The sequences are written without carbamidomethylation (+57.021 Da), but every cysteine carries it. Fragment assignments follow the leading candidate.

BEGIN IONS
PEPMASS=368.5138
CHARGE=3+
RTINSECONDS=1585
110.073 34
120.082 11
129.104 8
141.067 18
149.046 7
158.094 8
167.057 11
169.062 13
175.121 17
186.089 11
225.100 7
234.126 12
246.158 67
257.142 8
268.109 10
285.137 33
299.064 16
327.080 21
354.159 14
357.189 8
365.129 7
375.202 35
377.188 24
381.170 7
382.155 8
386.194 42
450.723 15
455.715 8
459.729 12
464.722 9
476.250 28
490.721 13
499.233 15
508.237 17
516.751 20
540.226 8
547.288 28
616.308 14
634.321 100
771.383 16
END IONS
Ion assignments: imm H = 110.073, imm F = 120.082, a2 = 158.094, b2-NH3 = 169.062, y1 = 175.121, b2 = 186.089, int(HS) = 225.100, y2 = 246.158, int(FH-CO) = 257.142, int(FH) = 285.137, y3-H2O = 357.189, y3 = 375.202, y7-H2O 2+ = 377.188, y7 2+ = 386.194, y8-H2O 2+ = 450.723, y8 2+ = 459.729, y4 = 476.250, y9-NH3 2+ = 508.237, y9 2+ = 516.751, b5-NH3 = 540.226, y5 = 547.288, y6-H2O = 616.308, y6 = 634.321, y7 = 771.383
First choice: ANFHSATEAR, probability 0.99
PTMs: none
Molecular formula: C46H70N16O16
From protein: PC-esterase domain-containing protein 1B (PCED1B, Q96HM7)

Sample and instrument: This one is from Homo sapiens. Proteins were proteolysed with trypsin. The fragmentation method was HCD.